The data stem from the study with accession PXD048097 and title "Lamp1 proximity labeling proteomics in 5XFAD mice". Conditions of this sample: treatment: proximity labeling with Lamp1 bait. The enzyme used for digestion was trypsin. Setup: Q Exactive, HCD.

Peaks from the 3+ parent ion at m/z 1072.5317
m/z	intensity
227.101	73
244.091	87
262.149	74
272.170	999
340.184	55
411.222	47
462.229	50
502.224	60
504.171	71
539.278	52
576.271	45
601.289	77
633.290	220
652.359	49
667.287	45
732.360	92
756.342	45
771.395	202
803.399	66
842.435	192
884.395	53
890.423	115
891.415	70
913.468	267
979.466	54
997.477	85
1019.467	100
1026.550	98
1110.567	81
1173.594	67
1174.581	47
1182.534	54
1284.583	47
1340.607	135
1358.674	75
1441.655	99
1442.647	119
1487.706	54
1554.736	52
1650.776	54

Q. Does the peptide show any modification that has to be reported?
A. Yes, it carries oxidation on M19.

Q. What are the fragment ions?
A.
- y(2) +PR, 272.170
- y(4) +DD, 502.224
- y(5) +V, 601.289
- y(7) +GL, 771.395
- y(8) +A, 842.435
- y(9) +A, 913.468
- y(10) +I, 1026.550
- y(11) +M(ox), 1173.594
- y(13) +NA, 1358.674
- y(14) +E, 1487.706
- y(15) +Y, 1650.776
- b(7), 756.342
- b(8) +Q, 884.395
- b(9) +L, 997.477
- b(10) +L, 1110.567
- b(6)-H2O, 667.287
- b(9)-H2O, 979.466
- int EP, 227.101
- int DQ, 244.091
- int PEL, 340.184
- int PELA, 411.222
- int PELAQ, 539.278
- int PELAQL, 652.359

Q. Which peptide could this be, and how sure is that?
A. ESEPELAQLLVDQIYENAM(ox)IAAGLVDDPR
Reliability: confident

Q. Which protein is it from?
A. Heat shock protein 75 kDa, mitochondrial (Trap1, Q9CQN1), residues 661 to 689.

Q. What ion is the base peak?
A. At m/z 272.170 the ion is y(2), which denotes the last 2 residues (PR), charge 1+.

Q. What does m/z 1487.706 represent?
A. For m/z 1487.706, the assignment is y(14): the last 14 residues (ENAMIAAGLVDDPR), charge 1+.

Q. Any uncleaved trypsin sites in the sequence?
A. No missed sites.